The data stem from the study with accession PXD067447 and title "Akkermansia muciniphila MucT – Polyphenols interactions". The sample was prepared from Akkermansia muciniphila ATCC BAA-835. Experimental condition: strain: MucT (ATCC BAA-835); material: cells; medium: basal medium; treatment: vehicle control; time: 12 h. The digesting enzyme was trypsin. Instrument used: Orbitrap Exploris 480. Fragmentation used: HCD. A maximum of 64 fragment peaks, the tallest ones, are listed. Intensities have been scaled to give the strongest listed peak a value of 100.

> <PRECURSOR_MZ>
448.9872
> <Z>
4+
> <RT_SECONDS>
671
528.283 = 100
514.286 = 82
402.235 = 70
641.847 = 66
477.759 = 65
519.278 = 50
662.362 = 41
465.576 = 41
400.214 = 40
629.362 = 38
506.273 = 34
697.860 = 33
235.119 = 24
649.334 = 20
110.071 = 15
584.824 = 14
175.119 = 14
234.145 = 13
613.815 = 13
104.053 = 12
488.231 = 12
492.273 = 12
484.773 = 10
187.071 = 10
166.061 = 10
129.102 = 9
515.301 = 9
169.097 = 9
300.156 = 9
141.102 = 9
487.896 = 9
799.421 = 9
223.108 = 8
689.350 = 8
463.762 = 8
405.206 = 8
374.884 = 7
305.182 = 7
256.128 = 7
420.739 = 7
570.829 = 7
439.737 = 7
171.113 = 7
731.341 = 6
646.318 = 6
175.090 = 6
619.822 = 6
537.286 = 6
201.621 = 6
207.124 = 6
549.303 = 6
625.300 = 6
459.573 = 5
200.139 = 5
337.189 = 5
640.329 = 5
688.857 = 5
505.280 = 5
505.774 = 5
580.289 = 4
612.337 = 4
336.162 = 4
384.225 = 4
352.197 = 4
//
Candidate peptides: {"IGEVPAEEPERPASRR": "high"}
Calculated monoisotopic mass: 1791.9228 Da; Mass error: -1.7 ppm; Matched intensity: 15%; Bond coverage: 7 of 15; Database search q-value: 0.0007; Protein match: Uncharacterized protein (Amuc_1717, B2UMH9); Residues: 512-527; Taxon: Akkermansia muciniphila; Observed mass: 1791.920 Da
Peak labels: 175.12 = y1, 484.77 = y8(2+), 613.82 = y10(2+), 649.33 = y11(2+), 697.86 = y12(2+), 465.58 = y12(3+), 171.11 = b2, 300.16 = b3, 640.33 = y11-18(2+), 688.86 = y12-18(2+), 689.35 = y12-17(2+)